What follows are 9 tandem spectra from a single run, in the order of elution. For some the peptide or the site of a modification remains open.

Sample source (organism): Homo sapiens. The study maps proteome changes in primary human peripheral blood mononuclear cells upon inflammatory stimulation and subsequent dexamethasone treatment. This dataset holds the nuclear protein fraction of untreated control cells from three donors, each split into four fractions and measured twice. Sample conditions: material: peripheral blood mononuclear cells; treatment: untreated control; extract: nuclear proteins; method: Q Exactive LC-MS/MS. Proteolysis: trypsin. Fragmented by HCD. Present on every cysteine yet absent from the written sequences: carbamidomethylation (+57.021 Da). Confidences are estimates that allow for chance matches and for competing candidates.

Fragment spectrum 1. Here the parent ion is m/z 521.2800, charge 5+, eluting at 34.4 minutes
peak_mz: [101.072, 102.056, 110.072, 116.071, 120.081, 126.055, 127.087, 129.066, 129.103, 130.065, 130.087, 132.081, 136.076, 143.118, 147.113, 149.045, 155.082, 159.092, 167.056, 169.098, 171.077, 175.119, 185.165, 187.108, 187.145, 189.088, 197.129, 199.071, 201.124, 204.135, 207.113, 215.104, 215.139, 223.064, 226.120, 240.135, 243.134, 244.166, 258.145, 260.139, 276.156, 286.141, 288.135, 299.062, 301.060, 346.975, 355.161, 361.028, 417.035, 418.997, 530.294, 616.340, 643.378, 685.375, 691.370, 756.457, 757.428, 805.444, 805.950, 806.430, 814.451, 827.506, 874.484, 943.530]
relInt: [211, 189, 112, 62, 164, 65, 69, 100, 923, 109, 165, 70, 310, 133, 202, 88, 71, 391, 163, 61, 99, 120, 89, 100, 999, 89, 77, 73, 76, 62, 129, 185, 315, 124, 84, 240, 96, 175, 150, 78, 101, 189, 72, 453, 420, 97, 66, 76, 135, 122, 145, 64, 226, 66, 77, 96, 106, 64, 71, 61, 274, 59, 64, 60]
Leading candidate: TLESTWEKPQELKEKEKLEEK
Confidence: 0.60
Observed mass: 2601.364 Da
Fragment ions:
101.072 immonium Q
102.056 immonium E
129.103 y1-H2O
130.065 y2-NH3^2
130.087 y1-NH3
147.113 y1
159.092 immonium W
187.145 a2
197.129 b2-H2O
215.139 b2
258.145 y2-H2O
276.156 y2
355.161 internal PQE
805.444 y13-H2O^2
805.950 y13-NH3^2
814.451 y13^2

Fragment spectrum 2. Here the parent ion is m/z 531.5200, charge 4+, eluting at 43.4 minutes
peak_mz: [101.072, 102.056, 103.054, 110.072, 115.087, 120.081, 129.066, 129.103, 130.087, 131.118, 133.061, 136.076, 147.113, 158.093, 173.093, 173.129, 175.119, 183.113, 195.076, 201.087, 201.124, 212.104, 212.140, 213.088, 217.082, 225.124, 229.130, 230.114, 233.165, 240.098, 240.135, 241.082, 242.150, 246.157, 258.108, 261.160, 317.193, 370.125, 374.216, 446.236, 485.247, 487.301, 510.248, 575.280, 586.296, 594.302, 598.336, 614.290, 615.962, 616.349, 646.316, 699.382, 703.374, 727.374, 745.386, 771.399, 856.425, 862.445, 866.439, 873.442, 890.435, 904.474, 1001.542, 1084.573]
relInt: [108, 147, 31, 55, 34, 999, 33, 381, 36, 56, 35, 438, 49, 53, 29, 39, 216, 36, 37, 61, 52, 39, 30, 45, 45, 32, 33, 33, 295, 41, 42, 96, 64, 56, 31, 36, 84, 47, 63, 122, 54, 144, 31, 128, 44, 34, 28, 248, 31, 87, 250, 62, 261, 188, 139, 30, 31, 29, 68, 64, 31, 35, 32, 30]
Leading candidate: FLQEEAEKM[+15.9949]KQVAEEAAR
Confidence: 0.90
Precursor error: +6.8 ppm | Source protein: Plectin (PLEC, Q15149) | Observed mass: 2122.051 Da
Fragment ions:
101.072 immonium Q
102.056 immonium E
120.081 immonium F
158.093 y1-NH3
173.093 internal EA-CO
175.119 y1
201.087 internal EA
229.130 y2-NH3
230.114 internal QE-CO
233.165 a2
240.098 internal QE-H2O
242.150 internal LQ
246.157 y2
258.108 internal QE
261.160 b2
317.193 y3
446.236 y4
575.280 y5
646.316 y6
727.374 y7-H2O
745.386 y7
856.425 y8-NH3
873.442 y8
1001.542 y9
1084.573 y10-CH4SO

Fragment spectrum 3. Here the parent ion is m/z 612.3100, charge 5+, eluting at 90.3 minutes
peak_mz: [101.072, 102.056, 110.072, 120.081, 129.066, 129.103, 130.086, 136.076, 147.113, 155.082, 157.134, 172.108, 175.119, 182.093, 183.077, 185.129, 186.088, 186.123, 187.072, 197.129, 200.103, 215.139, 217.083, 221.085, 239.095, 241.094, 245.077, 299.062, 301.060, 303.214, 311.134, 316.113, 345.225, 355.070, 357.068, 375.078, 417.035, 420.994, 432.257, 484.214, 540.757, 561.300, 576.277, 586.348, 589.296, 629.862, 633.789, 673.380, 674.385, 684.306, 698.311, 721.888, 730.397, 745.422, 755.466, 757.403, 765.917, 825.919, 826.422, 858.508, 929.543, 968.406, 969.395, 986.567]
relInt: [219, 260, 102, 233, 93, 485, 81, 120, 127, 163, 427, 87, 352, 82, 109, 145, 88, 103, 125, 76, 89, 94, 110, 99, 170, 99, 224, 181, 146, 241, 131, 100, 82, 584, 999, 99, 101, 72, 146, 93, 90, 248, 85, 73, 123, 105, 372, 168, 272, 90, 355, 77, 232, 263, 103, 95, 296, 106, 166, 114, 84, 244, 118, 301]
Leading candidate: QAQQERDELADEIANSSGKGALALEEKR isolated at M+1
Confidence: 0.45
Other contenders: QAQQ[+0.9840]ERDELADEIANSSGKGALALEEKR [0.25]; QAQ[+0.9840]QERDELADEIANSSGKGALALEEKR [0.20]
Source protein: Myosin-9 (MYH9, P35579) | Observed mass: 3056.514 Da (M+1 peak)
Fragment ions, assuming the first:
101.072 a1
102.056 immonium E
129.066 internal GA
157.134 internal LA-CO
172.108 a2
175.119 y1
182.093 b2-H2O
183.077 b2-NH3
185.129 internal LA
186.088 internal AN
186.123 internal GK
187.072 internal AD
200.103 b2
217.083 internal DE-CO
245.077 internal DE
303.214 y2
311.134 b3-NH3
316.113 internal ADE
432.257 y3
484.214 b8-H2O^2
540.757 b9-H2O^2
561.300 y4
576.277 b10-H2O^2
586.348 y11^2
629.862 y12^2
633.789 b11-H2O^2
673.380 y13^2
674.385 y5
698.311 b12-H2O^2
721.888 y14-NH3^2
730.397 y14^2
745.422 y6
757.403 y15-NH3^2
765.917 y15^2
858.508 y7
929.543 y8
968.406 b8-NH3
986.567 y9

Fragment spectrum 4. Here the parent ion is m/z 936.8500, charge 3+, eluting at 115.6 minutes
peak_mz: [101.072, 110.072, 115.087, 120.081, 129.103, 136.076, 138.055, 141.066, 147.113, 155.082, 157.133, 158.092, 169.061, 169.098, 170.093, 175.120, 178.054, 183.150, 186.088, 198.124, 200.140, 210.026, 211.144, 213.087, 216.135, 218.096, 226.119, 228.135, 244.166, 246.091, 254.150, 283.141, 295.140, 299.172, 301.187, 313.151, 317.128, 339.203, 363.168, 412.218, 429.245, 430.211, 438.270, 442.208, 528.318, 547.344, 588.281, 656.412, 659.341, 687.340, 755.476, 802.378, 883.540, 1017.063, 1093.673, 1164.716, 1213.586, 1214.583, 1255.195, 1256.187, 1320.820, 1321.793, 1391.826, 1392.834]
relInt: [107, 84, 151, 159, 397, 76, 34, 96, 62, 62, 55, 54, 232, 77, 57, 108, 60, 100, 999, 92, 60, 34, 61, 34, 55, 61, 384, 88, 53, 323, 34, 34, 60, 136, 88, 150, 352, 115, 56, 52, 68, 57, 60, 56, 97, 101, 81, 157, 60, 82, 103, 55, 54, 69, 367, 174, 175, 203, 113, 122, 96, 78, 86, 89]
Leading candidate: ANLPQSFQVDTSKAGVAPLQVKVQGPK isolated at M+1
Confidence: 0.85
Source protein: Filamin-A (FLNA, P21333) | Observed mass: 2807.528 Da (M+1 peak)
Fragment ions:
101.072 immonium Q
120.081 immonium F
129.103 y1-H2O
147.113 y1
155.082 internal GP
158.092 a2
169.061 b2-NH3
169.098 internal AP
183.150 internal LP-CO
186.088 b2
198.124 internal PQ-CO
200.140 internal KA
211.144 internal LP
216.135 internal SK
226.119 internal PQ
228.135 internal NL
244.166 y2
283.141 internal QGP
295.140 internal PQS-H2O
299.172 b3
301.187 y3
313.151 internal PQS
339.203 internal LPQ
363.168 internal QSF
412.218 y4-NH3
429.245 y4
438.270 internal PLQV
528.318 y5
547.344 y10^2
588.281 internal PQSFQ
656.412 y6
755.476 y7
883.540 y8
1017.063 y20-NH3^2
1093.673 y10
1164.716 y11
1255.195 y24^2
1320.820 y13
1391.826 y14
1392.834 y14 isotope

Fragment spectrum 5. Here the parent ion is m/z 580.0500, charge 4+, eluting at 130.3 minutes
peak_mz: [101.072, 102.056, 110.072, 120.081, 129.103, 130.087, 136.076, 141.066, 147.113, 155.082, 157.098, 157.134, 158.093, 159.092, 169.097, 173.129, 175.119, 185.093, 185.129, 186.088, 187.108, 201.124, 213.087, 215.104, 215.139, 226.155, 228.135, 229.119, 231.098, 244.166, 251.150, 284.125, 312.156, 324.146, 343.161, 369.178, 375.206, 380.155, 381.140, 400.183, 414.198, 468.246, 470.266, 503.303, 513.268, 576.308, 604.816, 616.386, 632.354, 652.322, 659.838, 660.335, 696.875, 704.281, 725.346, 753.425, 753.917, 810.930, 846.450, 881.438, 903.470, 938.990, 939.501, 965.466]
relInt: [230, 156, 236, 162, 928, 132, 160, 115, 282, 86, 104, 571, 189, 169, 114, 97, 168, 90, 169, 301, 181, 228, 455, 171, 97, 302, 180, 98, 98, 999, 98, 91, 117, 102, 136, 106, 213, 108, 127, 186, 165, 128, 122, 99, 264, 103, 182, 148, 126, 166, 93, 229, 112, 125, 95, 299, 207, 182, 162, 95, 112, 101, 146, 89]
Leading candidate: VDINAPDVGVQGPDWHLKMPK isolated at M+1
Confidence: 0.85
Source protein: Neuroblast differentiation-associated protein AHNAK (AHNAK, Q09666) | Observed mass: 2316.171 Da (M+1 peak)
Fragment ions:
101.072 immonium Q
110.072 immonium H
129.103 y1-H2O
130.087 y1-NH3
147.113 y1
159.092 immonium W
187.108 a2
215.104 b2
226.155 y2-H2O
244.166 y2
284.125 internal APD
312.156 internal PDV
343.161 internal DIN
369.178 internal PDVG
375.206 y3
414.198 internal DINA
468.246 internal PDVGV
470.266 y7^2
503.303 y4
513.268 b5
576.308 y9^2
604.816 y10^2
616.386 y5
659.838 y11-H2O^2
660.335 y11-NH3^2
725.346 b7
881.438 b9

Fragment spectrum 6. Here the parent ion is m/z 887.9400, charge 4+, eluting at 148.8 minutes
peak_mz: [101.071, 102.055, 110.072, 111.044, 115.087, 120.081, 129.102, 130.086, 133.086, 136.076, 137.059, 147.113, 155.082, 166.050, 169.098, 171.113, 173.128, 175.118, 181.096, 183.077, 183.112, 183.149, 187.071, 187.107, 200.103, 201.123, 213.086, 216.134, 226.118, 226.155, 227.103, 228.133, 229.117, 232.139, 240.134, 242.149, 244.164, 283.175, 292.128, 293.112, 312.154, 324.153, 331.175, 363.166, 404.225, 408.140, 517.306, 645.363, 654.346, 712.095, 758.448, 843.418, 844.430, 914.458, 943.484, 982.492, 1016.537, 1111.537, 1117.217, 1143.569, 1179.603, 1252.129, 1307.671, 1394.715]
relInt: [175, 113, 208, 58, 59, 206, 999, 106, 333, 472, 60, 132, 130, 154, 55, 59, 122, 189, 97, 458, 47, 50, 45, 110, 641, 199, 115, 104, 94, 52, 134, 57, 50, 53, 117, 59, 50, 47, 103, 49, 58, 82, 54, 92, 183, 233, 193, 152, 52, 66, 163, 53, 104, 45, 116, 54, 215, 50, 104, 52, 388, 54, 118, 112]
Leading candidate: AQYEDIAQ[+0.9840]KSKAEAESLYQSKYEELQITAGR
Confidence: 0.80
Other contenders: AQYEDIAQKSKAEAESLYQSKYEELQITAGR isolated at M+1 [0.15]
Source protein: Keratin, type II cytoskeletal 1 (KRT1, P04264) | Observed mass: 3547.731 Da
Fragment ions, assuming the first:
101.071 immonium Q
102.055 immonium E
136.076 immonium Y
173.128 internal SL-CO
175.118 y1
183.077 b2-NH3
183.112 internal SL-H2O
200.103 b2
201.123 internal SL
216.134 internal KS
229.117 internal DI
232.139 y2
242.149 internal LQ
292.128 internal QY
293.112 internal YE
363.166 b3
404.225 y4
408.140 internal YED
517.306 y5
645.363 y6
654.346 y11^2
758.448 y7
843.418 y14^2
943.484 y16^2
1016.537 y9
1117.217 y29^3
1143.569 y20^2
1179.603 y10
1307.671 y11
1394.715 y12

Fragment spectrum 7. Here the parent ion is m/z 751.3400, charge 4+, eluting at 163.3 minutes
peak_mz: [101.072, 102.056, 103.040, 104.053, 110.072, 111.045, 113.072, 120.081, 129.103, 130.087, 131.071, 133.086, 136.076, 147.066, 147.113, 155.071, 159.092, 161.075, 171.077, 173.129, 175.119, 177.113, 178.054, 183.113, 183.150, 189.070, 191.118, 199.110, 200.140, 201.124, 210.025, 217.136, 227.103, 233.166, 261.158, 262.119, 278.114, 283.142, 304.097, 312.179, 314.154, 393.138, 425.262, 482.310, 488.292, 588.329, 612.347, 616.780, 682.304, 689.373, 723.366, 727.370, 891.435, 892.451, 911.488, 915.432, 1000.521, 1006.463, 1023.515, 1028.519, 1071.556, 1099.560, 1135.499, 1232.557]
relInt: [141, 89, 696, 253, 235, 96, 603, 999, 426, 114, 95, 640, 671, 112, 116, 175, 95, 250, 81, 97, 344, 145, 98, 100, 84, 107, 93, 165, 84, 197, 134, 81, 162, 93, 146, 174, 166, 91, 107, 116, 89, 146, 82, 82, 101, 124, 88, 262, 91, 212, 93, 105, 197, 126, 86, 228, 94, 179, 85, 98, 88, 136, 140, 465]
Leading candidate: GMDIERVNIAFN[+0.9840]YDMPEDSDTYLHR
Confidence: 0.55
Other contenders: GMDIERVNIAFNYDMPEDSDTYLHR isolated at M+1 [0.40]
Source protein: Spliceosome RNA helicase DDX39B (DDX39B, Q13838) | Observed mass: 3001.331 Da
Fragment ions, assuming the first:
102.056 immonium E
104.053 immonium M
110.072 immonium H
120.081 immonium F
136.076 immonium Y
161.075 a2
175.119 y1
189.070 b2
199.110 internal PE-CO
227.103 internal PE
304.097 b3
312.179 y2
425.262 y3
588.329 y4
616.780 y10^2
682.304 y11^2
689.373 y5
891.435 y7
915.432 b8
1000.521 a9
1006.463 y8
1028.519 b9
1099.560 b10
1135.499 y9
1232.557 y10

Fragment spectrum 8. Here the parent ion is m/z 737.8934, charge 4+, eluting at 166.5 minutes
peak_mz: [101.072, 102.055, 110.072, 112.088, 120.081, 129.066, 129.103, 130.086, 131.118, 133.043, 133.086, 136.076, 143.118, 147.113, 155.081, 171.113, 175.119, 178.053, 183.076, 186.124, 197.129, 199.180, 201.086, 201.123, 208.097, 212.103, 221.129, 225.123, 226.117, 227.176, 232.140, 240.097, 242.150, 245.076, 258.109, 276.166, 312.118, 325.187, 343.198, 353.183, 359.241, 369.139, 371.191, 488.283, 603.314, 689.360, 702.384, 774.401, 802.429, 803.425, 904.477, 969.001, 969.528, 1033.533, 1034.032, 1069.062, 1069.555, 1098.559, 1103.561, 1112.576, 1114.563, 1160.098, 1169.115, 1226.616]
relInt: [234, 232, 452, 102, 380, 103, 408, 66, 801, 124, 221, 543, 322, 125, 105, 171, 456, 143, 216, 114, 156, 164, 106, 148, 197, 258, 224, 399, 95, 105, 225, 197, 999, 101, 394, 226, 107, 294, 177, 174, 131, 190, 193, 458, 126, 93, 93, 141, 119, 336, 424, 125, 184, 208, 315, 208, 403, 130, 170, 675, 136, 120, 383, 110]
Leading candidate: LQEAGILSAEELQRLAQGHTTVDELAR
Confidence: 0.99
Precursor error: +2.8 ppm | Source protein: Plectin (PLEC, Q15149) | Observed mass: 2947.544 Da
Fragment ions:
101.072 immonium Q
102.055 immonium E
110.072 immonium H
112.088 immonium R-NH3
129.066 internal AG
143.118 internal GI-CO
171.113 internal GI
175.119 y1
183.076 internal EA-H2O
199.180 internal IL-CO
201.086 internal EA
201.123 internal LS
225.123 b2-NH3
227.176 internal IL
240.097 internal QE-H2O
242.150 b2
245.076 internal DE
258.109 internal QE
343.198 a3
353.183 b3-H2O
359.241 y3
371.191 b3
488.283 y4
603.314 y5
689.360 y18^3
702.384 y6
803.425 y7
904.477 y8
969.001 y17^2
1033.533 y18^2
1034.032 y18^2 isotope
1069.062 y19^2
1069.555 y19^2 isotope
1098.559 y10
1103.561 y20-H2O^2
1112.576 y20^2
1160.098 y21-H2O^2
1169.115 y21^2
1226.616 y11

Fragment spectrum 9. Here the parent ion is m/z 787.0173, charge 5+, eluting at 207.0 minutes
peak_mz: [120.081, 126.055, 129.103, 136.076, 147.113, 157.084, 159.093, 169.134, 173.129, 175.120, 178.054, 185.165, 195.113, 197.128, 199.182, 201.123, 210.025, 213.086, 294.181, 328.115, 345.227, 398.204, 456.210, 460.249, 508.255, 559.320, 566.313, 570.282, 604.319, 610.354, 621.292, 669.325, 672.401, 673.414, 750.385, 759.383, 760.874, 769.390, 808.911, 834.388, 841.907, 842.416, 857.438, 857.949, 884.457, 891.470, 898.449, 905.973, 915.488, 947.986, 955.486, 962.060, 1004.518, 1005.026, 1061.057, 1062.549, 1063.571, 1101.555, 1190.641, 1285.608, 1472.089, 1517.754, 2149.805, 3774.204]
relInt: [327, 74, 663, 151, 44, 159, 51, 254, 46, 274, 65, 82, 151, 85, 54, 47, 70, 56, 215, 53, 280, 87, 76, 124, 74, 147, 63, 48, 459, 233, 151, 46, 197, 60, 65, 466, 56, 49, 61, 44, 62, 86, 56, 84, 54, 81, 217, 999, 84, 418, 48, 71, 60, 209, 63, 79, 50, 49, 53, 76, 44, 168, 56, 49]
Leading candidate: LVKGPDPSSPAFRIEDANLIPPVPDDKFQDLVDAVR
Confidence: 0.90
Precursor error: -0.7 ppm | Source protein: Thrombospondin-1 (THBS1, P07996) | Observed mass: 3930.050 Da
Fragment ions:
120.081 immonium F
169.134 internal PV-CO
175.120 y1
185.165 a2
195.113 internal PP
197.128 internal PV
213.086 internal PD
294.181 internal PPV
328.115 internal PDD
345.227 y3
398.204 internal KGPD
456.210 internal PDDK
460.249 y4
559.320 y5
604.319 y16^3
610.354 b6
672.401 y6
750.385 y13-H2O^2
759.383 y13^2
808.911 y14^2
857.438 y15^2
898.449 y8-NH3
905.973 y16^2
915.488 y8
947.986 b18^2
1004.518 b19^2
1061.057 b20^2
1062.549 y9
1190.641 y10
1517.754 y13